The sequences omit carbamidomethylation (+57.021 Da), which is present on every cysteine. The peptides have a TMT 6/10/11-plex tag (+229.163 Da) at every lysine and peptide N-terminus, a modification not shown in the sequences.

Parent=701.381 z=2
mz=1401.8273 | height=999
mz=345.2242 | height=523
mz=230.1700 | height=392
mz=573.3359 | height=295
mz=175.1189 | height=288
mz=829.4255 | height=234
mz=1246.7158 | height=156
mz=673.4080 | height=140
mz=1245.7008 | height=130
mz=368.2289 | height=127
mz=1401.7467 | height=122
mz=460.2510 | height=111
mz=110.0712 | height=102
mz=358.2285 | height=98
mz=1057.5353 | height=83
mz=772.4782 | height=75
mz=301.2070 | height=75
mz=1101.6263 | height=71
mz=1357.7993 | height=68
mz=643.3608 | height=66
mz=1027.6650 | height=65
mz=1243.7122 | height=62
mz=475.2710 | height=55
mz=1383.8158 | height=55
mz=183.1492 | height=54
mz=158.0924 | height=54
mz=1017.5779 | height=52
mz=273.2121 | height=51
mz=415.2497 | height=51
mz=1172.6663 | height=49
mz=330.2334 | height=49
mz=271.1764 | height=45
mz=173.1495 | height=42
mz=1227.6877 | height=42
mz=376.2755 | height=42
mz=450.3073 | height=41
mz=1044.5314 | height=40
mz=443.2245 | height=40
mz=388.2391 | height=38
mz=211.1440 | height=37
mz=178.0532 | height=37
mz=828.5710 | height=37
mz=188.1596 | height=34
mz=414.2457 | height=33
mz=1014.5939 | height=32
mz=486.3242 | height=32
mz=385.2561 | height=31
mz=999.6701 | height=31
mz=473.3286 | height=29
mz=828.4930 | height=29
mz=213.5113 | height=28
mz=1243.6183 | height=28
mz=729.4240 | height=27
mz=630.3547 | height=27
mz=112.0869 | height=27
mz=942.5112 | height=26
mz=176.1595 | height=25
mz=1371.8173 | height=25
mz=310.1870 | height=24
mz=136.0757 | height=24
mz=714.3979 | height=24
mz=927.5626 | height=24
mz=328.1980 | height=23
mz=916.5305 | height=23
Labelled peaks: {"175.1189": "y1", "345.2242": "y3", "460.2510": "y4", "573.3359": "y5", "1044.5314": "y10", "358.2285": "b1", "415.2497": "b2", "643.3608": "b4", "714.3979": "b5", "829.4255": "b6", "942.5112": "b7", "1057.5353": "b8", "158.0924": "y1-NH3", "271.1764": "y2-NH3", "328.1980": "y3-NH3", "443.2245": "y4-NH3", "330.2334": "a1", "486.3242": "a3", "1401.7467": "parent", "112.0869": "Imm-R-NH3", "230.1700": "tag ion"}
Hits:
  QGVEADIN[+0.9840]GLR, 0.99
Chemical formula: C56[13C]4H101N16[15N]O21; Intensity explained: 45%; Cleavages seen: 8 of 10; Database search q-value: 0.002

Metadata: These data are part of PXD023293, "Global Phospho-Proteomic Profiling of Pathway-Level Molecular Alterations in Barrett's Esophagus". The sample under study is from Homo sapiens. Experimental condition: material: esophageal biopsy; multiplexed: Barrett's esophagus, paired adjacent normal and non-Barrett's control biopsies. Proteins were proteolysed with trypsin. Spectrometer: Q Exactive HF-X. Fragment peaks have been charge-reduced to 1+ wherever their charge could be determined.